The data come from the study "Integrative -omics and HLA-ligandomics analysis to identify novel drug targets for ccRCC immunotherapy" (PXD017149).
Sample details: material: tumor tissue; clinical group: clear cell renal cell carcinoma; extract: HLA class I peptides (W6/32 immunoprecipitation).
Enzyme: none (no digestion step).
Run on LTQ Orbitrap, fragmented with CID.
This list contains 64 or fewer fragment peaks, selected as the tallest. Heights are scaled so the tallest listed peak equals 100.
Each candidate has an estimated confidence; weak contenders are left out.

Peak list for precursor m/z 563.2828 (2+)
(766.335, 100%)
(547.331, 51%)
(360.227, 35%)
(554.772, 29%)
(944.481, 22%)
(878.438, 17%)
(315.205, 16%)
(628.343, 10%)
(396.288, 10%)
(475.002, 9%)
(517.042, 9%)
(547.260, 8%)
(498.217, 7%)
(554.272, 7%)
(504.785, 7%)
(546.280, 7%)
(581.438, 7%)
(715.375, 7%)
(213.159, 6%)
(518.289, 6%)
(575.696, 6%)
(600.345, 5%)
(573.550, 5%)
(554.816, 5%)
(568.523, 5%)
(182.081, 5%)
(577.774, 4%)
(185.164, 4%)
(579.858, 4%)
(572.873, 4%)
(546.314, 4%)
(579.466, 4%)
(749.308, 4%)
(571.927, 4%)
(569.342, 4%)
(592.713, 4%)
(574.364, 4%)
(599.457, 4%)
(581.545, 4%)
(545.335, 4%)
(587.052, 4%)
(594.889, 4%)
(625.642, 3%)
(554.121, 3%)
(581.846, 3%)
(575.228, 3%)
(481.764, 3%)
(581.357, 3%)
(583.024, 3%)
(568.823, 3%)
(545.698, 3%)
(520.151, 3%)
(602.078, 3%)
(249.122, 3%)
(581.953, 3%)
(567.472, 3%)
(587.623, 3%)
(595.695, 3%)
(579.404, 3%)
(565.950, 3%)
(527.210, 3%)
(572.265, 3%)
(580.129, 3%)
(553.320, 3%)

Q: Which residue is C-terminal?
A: Tyrosine, written Y.

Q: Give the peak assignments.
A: 182.081 [y1] | 185.164 [a2] | 213.159 [b2] | 360.227 [b3] | 498.217 [y4] | 554.272 [parent-H2O++] | 554.772 [parent-NH3++] | 600.345 [a6] | 628.343 [b6] | 715.375 [b7] | 749.308 [y7-NH3] | 766.335 [y7] | 944.481 [b9]

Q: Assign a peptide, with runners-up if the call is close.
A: VLFPGNSTQY, 0.99

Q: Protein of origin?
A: Microtubule-associated protein 1B (MAP1B, P46821), residues 487 to 496.